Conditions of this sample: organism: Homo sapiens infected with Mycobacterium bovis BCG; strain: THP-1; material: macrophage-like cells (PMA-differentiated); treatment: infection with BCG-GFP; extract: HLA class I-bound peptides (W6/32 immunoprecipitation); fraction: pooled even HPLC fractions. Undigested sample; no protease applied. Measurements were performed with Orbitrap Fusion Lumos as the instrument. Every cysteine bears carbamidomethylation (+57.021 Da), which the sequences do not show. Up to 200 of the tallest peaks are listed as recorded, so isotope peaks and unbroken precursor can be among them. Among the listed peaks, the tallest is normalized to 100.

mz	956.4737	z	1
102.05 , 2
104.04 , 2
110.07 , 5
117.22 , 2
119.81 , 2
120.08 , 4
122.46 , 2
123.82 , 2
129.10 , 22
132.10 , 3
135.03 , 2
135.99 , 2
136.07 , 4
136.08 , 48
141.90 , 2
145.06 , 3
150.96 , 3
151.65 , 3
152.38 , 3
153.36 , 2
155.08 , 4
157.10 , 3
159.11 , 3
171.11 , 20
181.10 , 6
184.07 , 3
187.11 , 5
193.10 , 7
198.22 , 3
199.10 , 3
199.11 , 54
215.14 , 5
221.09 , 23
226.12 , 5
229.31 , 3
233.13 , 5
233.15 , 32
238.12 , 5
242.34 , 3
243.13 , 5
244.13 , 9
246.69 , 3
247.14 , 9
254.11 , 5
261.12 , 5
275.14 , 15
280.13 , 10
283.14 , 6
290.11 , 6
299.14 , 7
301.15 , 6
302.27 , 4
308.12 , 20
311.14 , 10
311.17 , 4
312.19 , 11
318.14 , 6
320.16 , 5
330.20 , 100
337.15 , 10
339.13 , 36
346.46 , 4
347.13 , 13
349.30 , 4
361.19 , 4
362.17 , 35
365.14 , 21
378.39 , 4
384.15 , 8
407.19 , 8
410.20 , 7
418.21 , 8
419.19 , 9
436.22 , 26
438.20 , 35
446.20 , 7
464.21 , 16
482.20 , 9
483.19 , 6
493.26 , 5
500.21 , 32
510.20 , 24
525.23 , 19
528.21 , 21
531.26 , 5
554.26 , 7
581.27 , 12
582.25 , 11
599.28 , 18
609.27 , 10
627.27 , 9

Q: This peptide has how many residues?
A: Length: 9 residues.

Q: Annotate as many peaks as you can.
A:
mz,ion
132.10,y1
136.08,Imm-Y
193.10,a2
215.14,y2-H2O
221.09,b2
226.12,internal GVS-H2O
233.15,y2
244.13,internal GVS
290.11,internal SGY-H2O
301.15,internal GVSG
308.12,internal SGY
312.19,y3-H2O
318.14,internal GYP
320.16,b3
330.20,y3
362.17,internal YPT
407.19,b4
419.19,internal GYPT
436.22,a5
446.20,b5-H2O
464.21,b5
493.26,y4
599.28,a6
609.27,b6-H2O
627.27,b6

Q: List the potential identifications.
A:
  YGVSGYPTL 99%